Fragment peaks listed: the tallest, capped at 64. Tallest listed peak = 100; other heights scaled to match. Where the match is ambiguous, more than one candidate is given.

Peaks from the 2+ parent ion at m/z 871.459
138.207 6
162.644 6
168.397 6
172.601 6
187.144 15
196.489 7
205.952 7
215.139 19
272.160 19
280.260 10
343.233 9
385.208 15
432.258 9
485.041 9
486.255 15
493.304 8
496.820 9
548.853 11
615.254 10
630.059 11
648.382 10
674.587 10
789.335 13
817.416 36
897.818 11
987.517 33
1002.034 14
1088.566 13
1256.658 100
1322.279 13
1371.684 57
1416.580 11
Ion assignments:
ion	m/z
a(2)	187.144
b(2)	215.139
b(3)	272.160
internal LGVD	385.208
b(5)	486.255
y(8)	817.416
y(10)	987.517
y(11)	1088.566
y(13)	1256.658
y(14)	1371.684
Candidate: TLGVDPATGLTGAQVGER
Estimated probability: 90%
Also possible: none
Mods: none | Intensity explained: 61% | Measured neutral mass: 1740.903 Da

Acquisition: The sample comes from Candidatus Thiodictyon syntrophicum str. Cad16. Sample conditions: strain: Cad16T; genome: GCA_002813775.1; material: cells from in situ dialysis bag culture; medium: autotrophic Pfennig's medium II; setting: Lake Cadagno chemocline, in situ. The digestion used trypsin. Recorded with HCD fragmentation (instrument: Q Exactive).